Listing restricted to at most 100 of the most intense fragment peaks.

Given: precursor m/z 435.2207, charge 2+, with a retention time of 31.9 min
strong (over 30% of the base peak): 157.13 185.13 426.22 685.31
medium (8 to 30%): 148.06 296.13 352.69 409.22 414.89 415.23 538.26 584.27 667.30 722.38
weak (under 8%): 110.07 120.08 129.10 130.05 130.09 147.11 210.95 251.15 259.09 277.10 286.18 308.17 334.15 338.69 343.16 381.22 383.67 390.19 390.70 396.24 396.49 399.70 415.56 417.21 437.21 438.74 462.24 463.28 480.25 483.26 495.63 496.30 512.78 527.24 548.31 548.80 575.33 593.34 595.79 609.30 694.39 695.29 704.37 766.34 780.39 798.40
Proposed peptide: ALTGHLEE (0.99)
Explained intensity: 80%
From protein: Annexin A1 (ANXA1, P04083)
Residues the ladder does not order: none
Annotation: [(685.31, "y6"), (157.13, "a2"), (426.22, "precursor-H2O++"), (185.13, "b2"), (409.22, "int. LTGH"), (148.06, "y1"), (296.13, "int. TGH"), (352.69, "b7-H2O++"), (584.27, "y5"), (667.30, "y6-H2O"), (722.38, "b7"), (527.24, "y4"), (704.37, "b7-H2O"), (390.70, "y7-H2O++"), (399.70, "y7++"), (259.09, "y2-H2O"), (798.40, "y7"), (575.33, "b6-H2O"), (130.05, "y1-H2O"), (110.07, "immonium H"), (462.24, "b5-H2O"), (343.16, "y6++"), (593.34, "b6"), (251.15, "int. HL"), (286.18, "b3"), (390.19, "y3"), (437.21, "int. GHLE"), (308.17, "int. GHL"), (780.39, "y7-H2O"), (694.39, "a7"), (480.25, "b5"), (277.10, "y2"), (334.15, "y6-H2O++")]

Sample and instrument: The sample was prepared from Homo sapiens. Note that fragmentation was by HCD.